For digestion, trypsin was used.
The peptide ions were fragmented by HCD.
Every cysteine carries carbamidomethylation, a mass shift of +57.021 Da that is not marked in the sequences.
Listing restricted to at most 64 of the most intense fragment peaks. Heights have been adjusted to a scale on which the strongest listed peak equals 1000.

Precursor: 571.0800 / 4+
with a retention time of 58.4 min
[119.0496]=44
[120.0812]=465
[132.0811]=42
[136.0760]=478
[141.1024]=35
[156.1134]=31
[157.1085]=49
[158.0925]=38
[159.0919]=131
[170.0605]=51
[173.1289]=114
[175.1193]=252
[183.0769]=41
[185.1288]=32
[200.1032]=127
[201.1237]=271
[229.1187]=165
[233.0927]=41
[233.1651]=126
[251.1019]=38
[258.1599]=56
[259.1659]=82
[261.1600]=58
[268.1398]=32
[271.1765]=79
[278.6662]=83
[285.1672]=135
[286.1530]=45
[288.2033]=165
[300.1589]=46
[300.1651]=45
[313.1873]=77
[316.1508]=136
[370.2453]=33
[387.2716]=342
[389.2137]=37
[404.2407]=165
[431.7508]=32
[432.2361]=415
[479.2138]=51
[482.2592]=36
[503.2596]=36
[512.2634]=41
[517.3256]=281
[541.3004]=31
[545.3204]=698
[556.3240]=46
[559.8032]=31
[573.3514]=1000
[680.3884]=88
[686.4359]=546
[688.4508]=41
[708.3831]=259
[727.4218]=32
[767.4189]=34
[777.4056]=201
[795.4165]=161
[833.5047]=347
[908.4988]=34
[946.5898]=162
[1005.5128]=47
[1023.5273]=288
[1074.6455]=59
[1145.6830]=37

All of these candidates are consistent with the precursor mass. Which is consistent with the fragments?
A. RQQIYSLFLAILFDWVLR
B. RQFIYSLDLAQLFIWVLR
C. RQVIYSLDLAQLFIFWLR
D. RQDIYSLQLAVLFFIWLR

Answer: B
Counting the matched b and y ions gives 5 for A, 17 for B, 3 for C and 3 for D.

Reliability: very strong, 99%
Ions assigned:
  175.1193 y1
  288.2033 y2
  387.2716 y3
  573.3514 y4
  686.4359 y5
  833.5047 y6
  946.5898 y7
  1074.6455 y8
  1145.6830 y9
  285.1672 b2
  432.2361 b3
  545.3204 b4
  708.3831 b5
  795.4165 b6
  908.4988 b7
  1023.5273 b8
  512.2634 b8++
  157.1085 y1-H2O
  158.0925 y1-NH3
  271.1765 y2-NH3
  370.2453 y3-NH3
  556.3240 y4-NH3
  278.6662 y4-NH3++
  268.1398 b2-NH3
  777.4056 b6-H2O
  1005.5128 b8-H2O
  503.2596 b8-H2O++
  559.8032 b9-H2O++
  404.2407 a3
  517.3256 a4
  680.3884 a5
  767.4189 a6
  173.1289 int. SL-CO
  185.1288 int. LA
  200.1032 int. AQ
  201.1237 int. SL
  229.1187 int. LD
  233.0927 int. YS-H2O
  233.1651 int. FI-CO
  251.1019 int. YS
  258.1599 int. WV-CO
  261.1600 int. FI
  286.1530 int. WV
  313.1873 int. LAQ
  316.1508 int. SLD
  479.2138 int. YSLD
  120.0812 immonium F
  136.0760 immonium Y
  159.0919 immonium W